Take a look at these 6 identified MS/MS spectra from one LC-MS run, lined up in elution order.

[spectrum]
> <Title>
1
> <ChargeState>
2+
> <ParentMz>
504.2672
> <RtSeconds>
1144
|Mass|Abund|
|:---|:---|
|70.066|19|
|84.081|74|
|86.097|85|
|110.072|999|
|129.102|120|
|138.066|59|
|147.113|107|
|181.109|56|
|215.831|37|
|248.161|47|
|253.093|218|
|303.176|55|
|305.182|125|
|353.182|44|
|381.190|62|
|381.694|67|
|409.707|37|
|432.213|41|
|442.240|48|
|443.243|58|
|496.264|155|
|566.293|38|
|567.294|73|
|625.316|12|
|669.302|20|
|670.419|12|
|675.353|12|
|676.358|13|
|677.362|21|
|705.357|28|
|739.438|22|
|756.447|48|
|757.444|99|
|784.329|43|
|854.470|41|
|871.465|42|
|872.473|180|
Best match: HDSLLHGTK (secure, 99%)
Bond coverage: 5 of 8
Fragment matches:
84.081,imm K-NH3
86.097,imm L/I
110.072,imm H
129.102,y1-H2O
147.113,y1
248.161,y2
253.093,b2
305.182,y3
442.240,y4
566.293,b5

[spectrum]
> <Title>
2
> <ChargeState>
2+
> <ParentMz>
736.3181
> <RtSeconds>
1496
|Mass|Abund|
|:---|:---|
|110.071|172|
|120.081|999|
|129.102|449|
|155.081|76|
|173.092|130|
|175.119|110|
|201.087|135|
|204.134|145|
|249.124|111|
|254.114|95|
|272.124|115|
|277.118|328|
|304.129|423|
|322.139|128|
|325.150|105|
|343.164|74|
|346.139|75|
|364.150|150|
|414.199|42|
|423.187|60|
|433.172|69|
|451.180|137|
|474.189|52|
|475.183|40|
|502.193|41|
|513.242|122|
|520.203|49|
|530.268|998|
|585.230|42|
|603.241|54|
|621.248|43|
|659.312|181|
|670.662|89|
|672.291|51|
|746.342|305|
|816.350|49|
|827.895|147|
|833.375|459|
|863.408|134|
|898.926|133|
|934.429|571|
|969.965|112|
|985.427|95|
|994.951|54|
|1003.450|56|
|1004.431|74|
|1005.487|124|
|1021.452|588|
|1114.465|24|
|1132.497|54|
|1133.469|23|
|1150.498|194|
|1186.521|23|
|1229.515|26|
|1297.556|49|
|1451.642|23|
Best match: SSFESTSSEPSGRN (secure, 99%)
Bond coverage: 8 of 13
Fragment matches:
120.081,imm F
249.124,int(FE-CO)
277.118,int(FE)
304.129,b3-H2O
322.139,b3
346.139,int(SFE-H2O)
364.150,int(SFE)
423.187,a4
433.172,b4-H2O
451.180,b4
513.242,y5-NH3
520.203,b5-H2O
530.268,y5
621.248,b6-H2O
659.312,y6
746.342,y7
816.350,y8-NH3
833.375,y8
934.429,y9
1003.450,y10-H2O
1004.431,y10-NH3
1021.452,y10
1132.497,y11-H2O
1133.469,y11-NH3
1150.498,y11
1297.556,y12

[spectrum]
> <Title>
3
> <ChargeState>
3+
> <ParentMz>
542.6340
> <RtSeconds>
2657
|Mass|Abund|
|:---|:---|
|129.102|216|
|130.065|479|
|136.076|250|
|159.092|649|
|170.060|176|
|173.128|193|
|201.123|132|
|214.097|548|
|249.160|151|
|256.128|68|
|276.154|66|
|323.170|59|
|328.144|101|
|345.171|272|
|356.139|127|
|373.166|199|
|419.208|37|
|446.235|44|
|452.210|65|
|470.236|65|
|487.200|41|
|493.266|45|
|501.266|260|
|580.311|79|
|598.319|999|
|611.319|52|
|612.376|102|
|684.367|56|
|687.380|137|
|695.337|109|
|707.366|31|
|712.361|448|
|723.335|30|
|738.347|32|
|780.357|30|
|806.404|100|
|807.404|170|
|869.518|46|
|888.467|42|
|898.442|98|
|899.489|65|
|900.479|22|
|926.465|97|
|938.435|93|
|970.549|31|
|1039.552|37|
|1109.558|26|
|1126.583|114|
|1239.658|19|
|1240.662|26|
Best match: VSSIISLNQGTHIEK (probable, 90%)
Bond coverage: 6 of 14
Fragment matches:
129.102,y1-H2O
256.128,b3-H2O
276.154,y2
684.367,y6
926.465,y8
1039.552,y9
1109.558,y10-NH3
1126.583,y10
1239.658,y11
1240.662,y11 isotope
Probable co-eluting peptide: WWNPPQEK (2+), giving b2 373.166, y4 501.266, y5 598.319, y6 712.361, y7 898.442

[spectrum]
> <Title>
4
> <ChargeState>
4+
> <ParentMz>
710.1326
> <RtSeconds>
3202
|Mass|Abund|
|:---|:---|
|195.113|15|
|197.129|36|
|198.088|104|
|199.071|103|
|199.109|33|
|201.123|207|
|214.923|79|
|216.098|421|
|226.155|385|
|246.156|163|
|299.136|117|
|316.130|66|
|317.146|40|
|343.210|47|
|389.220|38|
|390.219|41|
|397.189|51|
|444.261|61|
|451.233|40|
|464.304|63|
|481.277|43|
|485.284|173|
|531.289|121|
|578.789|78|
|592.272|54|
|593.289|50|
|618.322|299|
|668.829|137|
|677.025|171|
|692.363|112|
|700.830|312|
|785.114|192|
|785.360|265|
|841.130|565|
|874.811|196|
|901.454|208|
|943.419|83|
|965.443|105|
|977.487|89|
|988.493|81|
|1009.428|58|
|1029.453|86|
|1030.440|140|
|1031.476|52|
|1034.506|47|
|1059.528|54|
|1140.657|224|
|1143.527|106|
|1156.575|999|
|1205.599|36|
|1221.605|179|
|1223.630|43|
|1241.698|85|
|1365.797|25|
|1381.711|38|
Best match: NTTPLPRPPPGLTNPKPASPWSSTAPR (probable, 90%)
Bond coverage: 12 of 26
Fragment matches:
195.113,int(PP)
198.088,b2-H2O
199.071,b2-NH3
199.109,int(TP)
216.098,b2
226.155,int(PK)
299.136,b3-H2O
317.146,b3
343.210,y3
444.261,y4
451.233,y8++
481.277,int(PKPAS)
531.289,y5
578.789,y11++
618.322,y6
841.130,y24+++
874.811,y25+++
901.454,y8
988.493,y9
1059.528,y10
1156.575,y11
1241.698,b12
1381.711,y13

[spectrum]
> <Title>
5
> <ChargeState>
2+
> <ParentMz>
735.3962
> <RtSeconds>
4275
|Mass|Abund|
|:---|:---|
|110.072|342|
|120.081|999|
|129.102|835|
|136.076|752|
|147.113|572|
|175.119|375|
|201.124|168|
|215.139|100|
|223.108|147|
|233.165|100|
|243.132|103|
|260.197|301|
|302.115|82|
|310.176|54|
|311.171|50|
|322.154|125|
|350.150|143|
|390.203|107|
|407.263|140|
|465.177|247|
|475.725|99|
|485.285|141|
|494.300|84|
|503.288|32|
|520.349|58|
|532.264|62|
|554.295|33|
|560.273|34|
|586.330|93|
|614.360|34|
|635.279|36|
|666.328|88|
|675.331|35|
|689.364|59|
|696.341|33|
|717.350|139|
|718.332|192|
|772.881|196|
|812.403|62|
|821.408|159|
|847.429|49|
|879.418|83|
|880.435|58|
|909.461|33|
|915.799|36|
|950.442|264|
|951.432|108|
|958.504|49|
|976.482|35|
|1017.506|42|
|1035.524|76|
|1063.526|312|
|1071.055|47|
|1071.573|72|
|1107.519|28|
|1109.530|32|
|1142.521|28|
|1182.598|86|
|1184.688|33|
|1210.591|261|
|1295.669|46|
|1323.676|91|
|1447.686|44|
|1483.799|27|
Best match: YGREEMLALFLK (secure, 99%)
Bond coverage: 5 of 11
Fragment matches:
120.081,imm F
129.102,y1-H2O
136.076,imm Y
147.113,y1
260.197,y2
407.263,y3
475.725,b8++
520.349,y4
532.264,b9++
635.279,b5
950.442,b8
1035.524,a9
1063.526,b9
1182.598,a10
1210.591,b10
1323.676,b11

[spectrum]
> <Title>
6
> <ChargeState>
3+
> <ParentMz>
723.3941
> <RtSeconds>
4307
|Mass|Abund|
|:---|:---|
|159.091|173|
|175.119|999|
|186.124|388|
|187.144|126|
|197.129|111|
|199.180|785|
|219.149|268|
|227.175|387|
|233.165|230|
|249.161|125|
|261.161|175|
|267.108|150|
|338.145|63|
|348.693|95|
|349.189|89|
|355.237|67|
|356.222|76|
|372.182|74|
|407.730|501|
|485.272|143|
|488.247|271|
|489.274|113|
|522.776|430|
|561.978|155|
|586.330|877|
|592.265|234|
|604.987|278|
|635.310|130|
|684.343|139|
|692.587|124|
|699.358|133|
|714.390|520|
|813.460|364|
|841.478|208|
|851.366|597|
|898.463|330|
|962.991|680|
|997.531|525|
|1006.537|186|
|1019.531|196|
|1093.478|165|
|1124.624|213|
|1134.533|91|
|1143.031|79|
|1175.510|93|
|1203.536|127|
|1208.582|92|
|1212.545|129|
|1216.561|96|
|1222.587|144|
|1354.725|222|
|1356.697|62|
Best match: LLEELQRLETELGRPSER (probable, 90%)
Bond coverage: 6 of 17
Fragment matches:
175.119,y1
199.180,a2
227.175,b2
356.222,b3
407.730,y7++
488.247,y4
522.776,y9++
604.987,y15+++
684.343,y6-NH3
898.463,y15-NH3++
962.991,y16-NH3++
997.531,b17++
1019.531,y17-NH3++
1124.624,b9
1354.725,b11

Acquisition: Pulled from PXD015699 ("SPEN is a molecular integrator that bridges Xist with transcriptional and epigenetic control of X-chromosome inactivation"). Source species: Mus musculus. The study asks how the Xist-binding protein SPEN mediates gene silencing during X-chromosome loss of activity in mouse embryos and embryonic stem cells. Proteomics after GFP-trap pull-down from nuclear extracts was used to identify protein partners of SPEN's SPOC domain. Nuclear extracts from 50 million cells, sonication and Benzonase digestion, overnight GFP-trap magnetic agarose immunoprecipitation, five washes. Sample conditions: material: nuclear extract; extract: GFP-trap immunoprecipitate. Proteins were digested with trypsin. Precursors were fragmented using HCD; instrument: Q Exactive HF-X.